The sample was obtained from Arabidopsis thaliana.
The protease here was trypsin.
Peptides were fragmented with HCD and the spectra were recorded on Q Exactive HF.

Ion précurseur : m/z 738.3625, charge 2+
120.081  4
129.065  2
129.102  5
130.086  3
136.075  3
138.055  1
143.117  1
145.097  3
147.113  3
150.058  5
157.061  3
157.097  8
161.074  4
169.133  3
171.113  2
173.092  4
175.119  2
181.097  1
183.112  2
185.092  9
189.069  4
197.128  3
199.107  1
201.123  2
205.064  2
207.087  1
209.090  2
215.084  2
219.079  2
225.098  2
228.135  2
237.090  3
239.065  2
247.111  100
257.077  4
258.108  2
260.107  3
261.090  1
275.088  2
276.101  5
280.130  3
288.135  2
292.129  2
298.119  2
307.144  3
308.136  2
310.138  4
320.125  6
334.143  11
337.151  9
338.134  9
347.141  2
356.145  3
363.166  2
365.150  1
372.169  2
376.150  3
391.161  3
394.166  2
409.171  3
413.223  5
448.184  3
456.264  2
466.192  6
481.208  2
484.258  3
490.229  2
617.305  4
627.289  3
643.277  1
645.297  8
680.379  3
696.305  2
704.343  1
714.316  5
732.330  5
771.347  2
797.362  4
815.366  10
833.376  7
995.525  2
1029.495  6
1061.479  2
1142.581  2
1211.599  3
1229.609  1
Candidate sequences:
1. TATSFHSTPVLSPM (prob. 0.99)
PTMs: none
Formula: C65H102N16O21S
Calculated mass: 1474.7126 Da
Mass error: -1.5 ppm
Cleavages seen: 8 of 13
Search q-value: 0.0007
Peptide ends: one end was not made by the enzyme
Order not fixed by the main ion series: T1-A2, T3-H6, P9-V10
Interpreted peaks: 120.081 imm(F) | 145.097 a2 | 150.058 y1 | 157.097 int SP-CO | 169.133 int PV-CO | 171.113 int TP-CO | 173.092 b2 | 181.097 int TP-H2O | 183.112 int LS-H2O | 185.092 int SP | 197.128 int PV | 199.107 int TP | 201.123 int LS | 207.087 int HS-H2O | 225.098 int HS | 247.111 y2 | 334.143 y3 | 372.169 int SFH | 490.229 b5-H2O | 617.305 a6 | 627.289 b6-H2O | 645.297 b6 | 714.316 b7-H2O | 732.330 b7 | 815.366 b8-H2O | 833.376 b8 | 1029.495 b10 | 1142.581 b11 | 1211.599 b12-H2O | 1229.609 b12